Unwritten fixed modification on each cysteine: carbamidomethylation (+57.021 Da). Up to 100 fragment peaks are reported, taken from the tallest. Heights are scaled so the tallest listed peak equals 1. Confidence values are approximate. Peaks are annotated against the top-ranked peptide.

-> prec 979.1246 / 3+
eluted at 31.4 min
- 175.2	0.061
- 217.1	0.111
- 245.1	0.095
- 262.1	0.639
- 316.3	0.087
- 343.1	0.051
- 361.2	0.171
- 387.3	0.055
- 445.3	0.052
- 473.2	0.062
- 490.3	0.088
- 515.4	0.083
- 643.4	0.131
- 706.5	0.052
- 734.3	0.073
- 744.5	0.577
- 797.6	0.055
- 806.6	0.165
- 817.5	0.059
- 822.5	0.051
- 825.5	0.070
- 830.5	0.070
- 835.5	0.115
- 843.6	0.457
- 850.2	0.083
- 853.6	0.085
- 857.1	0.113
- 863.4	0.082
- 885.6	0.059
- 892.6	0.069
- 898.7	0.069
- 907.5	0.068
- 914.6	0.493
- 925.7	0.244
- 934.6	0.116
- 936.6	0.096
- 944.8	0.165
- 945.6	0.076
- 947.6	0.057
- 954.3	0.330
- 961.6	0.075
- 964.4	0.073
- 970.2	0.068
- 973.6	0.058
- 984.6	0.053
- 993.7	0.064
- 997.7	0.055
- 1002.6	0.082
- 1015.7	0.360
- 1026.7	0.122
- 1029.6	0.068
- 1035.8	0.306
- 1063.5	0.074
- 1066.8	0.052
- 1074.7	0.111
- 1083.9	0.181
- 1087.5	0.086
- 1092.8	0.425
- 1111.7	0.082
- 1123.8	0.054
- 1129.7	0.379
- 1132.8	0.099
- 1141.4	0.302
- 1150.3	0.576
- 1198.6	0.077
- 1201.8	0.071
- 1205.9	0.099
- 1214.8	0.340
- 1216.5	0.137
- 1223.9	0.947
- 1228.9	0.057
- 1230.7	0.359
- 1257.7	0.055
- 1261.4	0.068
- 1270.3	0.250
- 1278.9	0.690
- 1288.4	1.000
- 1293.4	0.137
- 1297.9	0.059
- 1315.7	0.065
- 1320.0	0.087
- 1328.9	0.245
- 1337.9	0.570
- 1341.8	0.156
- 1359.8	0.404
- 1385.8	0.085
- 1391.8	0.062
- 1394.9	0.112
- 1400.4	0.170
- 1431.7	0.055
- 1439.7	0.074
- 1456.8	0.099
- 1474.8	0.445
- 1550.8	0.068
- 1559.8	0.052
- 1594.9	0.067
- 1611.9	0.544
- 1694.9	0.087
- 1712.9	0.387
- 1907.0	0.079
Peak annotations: [(175.2, "y1"), (387.3, "y3"), (515.4, "y4"), (643.4, "y5"), (744.5, "y6"), (843.6, "y7"), (914.6, "y8"), (1015.7, "y9"), (1129.7, "y10"), (1230.7, "y11"), (1359.8, "y12"), (1474.8, "y13"), (1611.9, "y14"), (806.6, "y14^2"), (1712.9, "y15"), (857.1, "y15^2"), (925.7, "y16^2"), (1907.0, "y17"), (954.3, "y17^2"), (1035.8, "y18^2"), (1092.8, "y19^2"), (1150.3, "y20^2"), (1223.9, "y21^2"), (1288.4, "y22^2"), (1337.9, "y23^2"), (1394.9, "y24^2"), (262.1, "b2"), (361.2, "b3"), (490.3, "b4"), (853.6, "b14^2"), (825.5, "y7-18"), (997.7, "y9-18"), (1111.7, "y10-18"), (1341.8, "y12-18"), (1456.8, "y13-18"), (1594.9, "y14-17"), (797.6, "y14-18^2"), (1026.7, "y18-18^2"), (1385.8, "y24-18^2"), (245.1, "b2-17"), (473.2, "b4-17"), (734.3, "b6-18"), (1559.8, "b13-17"), (1002.6, "b17-18^2"), (1087.5, "b19-18^2")]
Candidate sequences: {"FNVEFDNYGHTHDETNTAVTQQLVR": "99%"}
Theoretical neutral mass: 2934.3533 Da
Matched intensity: 67%
Backbone bonds with an ion: 23 of 24
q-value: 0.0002
Measured neutral mass: 2934.352 Da

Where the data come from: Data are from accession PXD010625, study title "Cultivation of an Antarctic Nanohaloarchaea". Conditions of this sample: run type: fraction series; organism: Candidatus Nanohaloarchaeum antarcticus with Halorubrum lacusprofundi (enrichment co-culture); material: cells (whole cell protein extract); extract: SDS-PAGE gel slice, in-gel trypsin digest; fraction: gel slice 95-175 kDa. The sample was digested using trypsin. Measured on Orbitrap Fusion Lumos. Expect fragment mass errors of up to 0.5 m/z.